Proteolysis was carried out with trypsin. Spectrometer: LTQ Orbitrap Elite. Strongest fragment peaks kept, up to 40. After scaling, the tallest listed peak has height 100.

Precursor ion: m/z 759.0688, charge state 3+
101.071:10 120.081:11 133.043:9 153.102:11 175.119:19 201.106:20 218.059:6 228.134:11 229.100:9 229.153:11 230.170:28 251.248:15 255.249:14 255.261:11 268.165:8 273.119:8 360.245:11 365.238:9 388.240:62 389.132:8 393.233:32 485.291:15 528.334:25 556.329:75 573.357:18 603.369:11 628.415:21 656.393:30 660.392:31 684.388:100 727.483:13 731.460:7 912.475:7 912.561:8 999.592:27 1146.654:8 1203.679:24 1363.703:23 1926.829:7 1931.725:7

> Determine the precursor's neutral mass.
That works out to 2274.185 Da: (m/z − 1.00728) × 3.

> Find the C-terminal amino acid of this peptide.
R = arginine.

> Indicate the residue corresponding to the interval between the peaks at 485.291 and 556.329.
A gap of 71.038 fits alanine (A), residue mass 71.037.

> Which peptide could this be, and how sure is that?
[TMT6plex]-GTPAQPMC[Carbamidomethyl]GFSNAVVQILR, 0.99

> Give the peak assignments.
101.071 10 Imm-Q
120.081 11 Imm-F
133.043 9 Imm-C(cam)
153.102 11 none
175.119 19 y(1)
201.106 20 PM-CO internal
218.059 6 C[Carbamidomethyl]G internal
228.134 11 VQ internal
229.100 9 PM internal
229.153 11 none
230.170 28 whole tag
251.248 15 none
255.249 14 none
255.261 11 none
268.165 8 none
273.119 8 SNA internal
360.245 11 a(2)
365.238 9 none
388.240 62 b(2)
389.132 8 PMC[Carbamidomethyl] internal
393.233 32 none
485.291 15 b(3)
528.334 25 a(4)
556.329 75 b(4)
573.357 18 none
603.369 11 none
628.415 21 y(5)
656.393 30 a(5)
660.392 31 none
684.388 100 b(5)
727.483 13 y(6)
731.460 7 none
912.475 7 b(7)
912.561 8 y(8)
999.592 27 y(9)
1146.654 8 y(10)
1203.679 24 y(11)
1363.703 23 y(12)
1926.829 7 none
1931.725 7 none